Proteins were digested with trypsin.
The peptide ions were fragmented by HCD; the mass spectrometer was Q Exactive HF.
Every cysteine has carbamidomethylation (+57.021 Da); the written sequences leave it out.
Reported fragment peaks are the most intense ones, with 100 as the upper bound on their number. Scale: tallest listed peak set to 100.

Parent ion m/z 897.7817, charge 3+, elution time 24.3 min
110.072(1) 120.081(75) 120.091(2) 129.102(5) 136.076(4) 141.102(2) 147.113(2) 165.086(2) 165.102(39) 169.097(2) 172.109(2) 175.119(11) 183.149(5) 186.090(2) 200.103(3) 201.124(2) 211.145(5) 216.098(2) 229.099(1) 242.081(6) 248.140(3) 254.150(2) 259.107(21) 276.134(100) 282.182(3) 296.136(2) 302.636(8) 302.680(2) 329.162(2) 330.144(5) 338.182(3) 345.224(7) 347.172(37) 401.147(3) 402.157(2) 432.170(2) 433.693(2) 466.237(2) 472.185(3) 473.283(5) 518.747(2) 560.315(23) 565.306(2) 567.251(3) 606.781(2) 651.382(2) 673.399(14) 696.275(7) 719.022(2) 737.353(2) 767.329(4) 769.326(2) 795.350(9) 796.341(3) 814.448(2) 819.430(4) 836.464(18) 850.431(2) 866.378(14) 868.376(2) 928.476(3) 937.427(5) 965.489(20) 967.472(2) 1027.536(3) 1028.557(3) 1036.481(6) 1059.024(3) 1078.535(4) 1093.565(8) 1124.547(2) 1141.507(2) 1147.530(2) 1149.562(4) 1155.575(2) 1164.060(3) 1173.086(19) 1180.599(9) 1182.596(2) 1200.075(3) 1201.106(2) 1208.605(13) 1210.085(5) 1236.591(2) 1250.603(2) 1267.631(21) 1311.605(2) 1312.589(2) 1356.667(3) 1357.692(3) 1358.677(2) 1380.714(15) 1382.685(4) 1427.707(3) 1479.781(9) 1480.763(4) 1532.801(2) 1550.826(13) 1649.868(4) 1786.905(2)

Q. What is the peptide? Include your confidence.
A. {"FQAPMGDGTHVAVLSSQEYISQGLR": "99%"}

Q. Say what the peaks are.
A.
* 175.119 = y1
* 345.224 = y3
* 473.283 = y4
* 560.315 = y5
* 673.399 = y6
* 836.464 = y7
* 1093.565 = y9
* 1180.599 = y10
* 1267.631 = y11
* 1380.714 = y12
* 1479.781 = y13
* 1550.826 = y14
* 1649.868 = y15
* 1059.024 = y20²⁺
* 1124.547 = y21²⁺
* 1173.086 = y22²⁺
* 1208.605 = y23²⁺
* 276.134 = b2
* 347.172 = b3
* 1141.507 = b11
* 606.781 = b12²⁺
* 1311.605 = b13
* 819.430 = y7-NH3
* 1250.603 = y11-NH3
* 1532.801 = y14-H2O
* 1164.060 = y22-H2O²⁺
* 1200.075 = y23-NH3²⁺
* 259.107 = b2-NH3
* 329.162 = b3-H2O
* 330.144 = b3-NH3
* 248.140 = a2
* 141.102 = AP-CO internal
* 169.097 = AP internal
* 172.109 = QA-CO internal
* 200.103 = QA internal
* 201.124 = LS internal
* 216.098 = SQ internal
* 229.099 = PM internal
* 296.136 = GTH internal
* 338.182 = THV internal
* 401.147 = PMGD internal
* 432.170 = SSQE internal
* 110.072 = H immonium
* 120.081 = F immonium
* 136.076 = Y immonium